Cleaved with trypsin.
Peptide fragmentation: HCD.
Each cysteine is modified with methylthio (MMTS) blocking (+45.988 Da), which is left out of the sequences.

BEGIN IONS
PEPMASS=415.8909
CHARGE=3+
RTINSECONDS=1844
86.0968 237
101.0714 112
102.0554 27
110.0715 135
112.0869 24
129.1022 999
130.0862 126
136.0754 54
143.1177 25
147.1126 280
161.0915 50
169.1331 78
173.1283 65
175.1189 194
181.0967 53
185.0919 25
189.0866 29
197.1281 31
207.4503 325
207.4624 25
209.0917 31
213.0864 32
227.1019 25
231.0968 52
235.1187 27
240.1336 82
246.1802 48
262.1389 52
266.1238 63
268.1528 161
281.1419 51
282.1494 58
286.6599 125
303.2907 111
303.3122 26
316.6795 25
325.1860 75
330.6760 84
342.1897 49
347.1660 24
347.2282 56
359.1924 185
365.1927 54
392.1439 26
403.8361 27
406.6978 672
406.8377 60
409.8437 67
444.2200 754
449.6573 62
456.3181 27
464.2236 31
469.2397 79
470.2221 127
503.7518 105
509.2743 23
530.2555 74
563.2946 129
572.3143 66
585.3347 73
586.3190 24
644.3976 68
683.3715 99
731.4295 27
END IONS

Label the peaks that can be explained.
y(1)+ +K	147.1126
y(2)+ +D	262.1389
y(3)+ +P	359.1924
y(5)+ +VQ	586.3190
y(6)+ +P	683.3715
y(6)++	342.1897
b(4)+	464.2236
b(5)+ +V	563.2946
b(5)++	282.1494
b(6)++ +P	330.6760
y(1)-H2O+	129.1022
y(1)-NH3+	130.0862
y(4)-H2O+	469.2397
y(4)-NH3+	470.2221
b(2)-H2O+	181.0967
internal QVP	325.1860
internal HQV	365.1927
Imm-Q	101.0714
Imm-H	110.0715

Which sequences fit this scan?
TPHQVPVQPDK, secure, 99%

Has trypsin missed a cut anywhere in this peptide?
No.

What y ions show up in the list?
y1, y2, y3, y5 and y6.

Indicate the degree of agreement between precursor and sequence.
A theoretical m/z of 415.8911 puts the error at -0.4 ppm.